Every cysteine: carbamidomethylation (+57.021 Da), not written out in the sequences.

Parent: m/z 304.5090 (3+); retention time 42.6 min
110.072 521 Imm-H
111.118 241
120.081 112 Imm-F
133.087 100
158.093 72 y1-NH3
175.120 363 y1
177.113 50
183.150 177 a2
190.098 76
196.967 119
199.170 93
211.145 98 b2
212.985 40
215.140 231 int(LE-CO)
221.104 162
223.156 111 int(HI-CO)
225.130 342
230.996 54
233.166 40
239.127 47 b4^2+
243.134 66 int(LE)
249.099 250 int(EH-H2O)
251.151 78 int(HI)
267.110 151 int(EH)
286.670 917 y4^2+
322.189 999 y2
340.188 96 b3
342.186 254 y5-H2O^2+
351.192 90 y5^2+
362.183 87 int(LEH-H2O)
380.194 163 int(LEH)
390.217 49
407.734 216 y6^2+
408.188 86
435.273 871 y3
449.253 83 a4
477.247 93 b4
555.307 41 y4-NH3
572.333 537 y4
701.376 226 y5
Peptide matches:
  PLEHIFR (prob. 0.99)
Formula: C43H66N12O10 | Theoretical neutral mass: 910.5025 Da | Mass error: +2.9 ppm | Backbone bonds with an ion: 6 of 6 | Protein match: Raftlin (RFTN1, Q14699) | Protein positions: 96-102 | Residues the ladder does not order: none

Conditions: The sample analysed here came from Homo sapiens. Fragmentation used: HCD.